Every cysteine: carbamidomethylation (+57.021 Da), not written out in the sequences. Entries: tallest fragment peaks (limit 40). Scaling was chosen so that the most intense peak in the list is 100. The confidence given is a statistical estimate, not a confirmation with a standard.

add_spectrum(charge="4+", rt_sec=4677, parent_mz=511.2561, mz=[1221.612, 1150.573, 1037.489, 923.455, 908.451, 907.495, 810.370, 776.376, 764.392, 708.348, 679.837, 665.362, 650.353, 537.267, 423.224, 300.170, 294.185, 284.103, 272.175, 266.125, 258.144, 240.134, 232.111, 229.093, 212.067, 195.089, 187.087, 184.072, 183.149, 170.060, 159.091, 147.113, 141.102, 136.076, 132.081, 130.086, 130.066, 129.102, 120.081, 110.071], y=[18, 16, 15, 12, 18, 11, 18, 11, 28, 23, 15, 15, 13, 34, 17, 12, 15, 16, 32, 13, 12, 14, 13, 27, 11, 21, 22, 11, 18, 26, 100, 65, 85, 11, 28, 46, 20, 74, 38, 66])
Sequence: LWNNVGHALENEKNFEK
Posterior probability: 99%
Alternative assignments: none in contention
PTMs: none
Chemical formula: C91H136N26O28
Precursor error: -3.2 ppm
Matched intensity: 66%
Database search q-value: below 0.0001
Observed mass: 2040.995 Da
Stretches of unproven order: L1-W2, N3-V5, N11-E12, F15-E16
Assignments:
159.091 → immonium W
129.102 → y1-H2O
110.071 → immonium H
147.113 → y1
130.086 → y1-NH3
120.081 → immonium F
537.267 → y4
272.175 → a2
229.093 → int. NN
708.348 → y12²⁺
195.089 → int. GH
130.066 → y2-NH3²⁺
1221.612 → y10
908.451 → y7
423.224 → y3
1150.573 → y9
665.362 → y5
1037.489 → y8
679.837 → y11²⁺
266.125 → int. GHA
258.144 → y2-H2O
300.170 → b2

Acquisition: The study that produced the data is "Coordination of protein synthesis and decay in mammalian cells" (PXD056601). The sample comes from Mus musculus. Protease used: trypsin. Fragmentation: HCD; instrument: Orbitrap Exploris 480.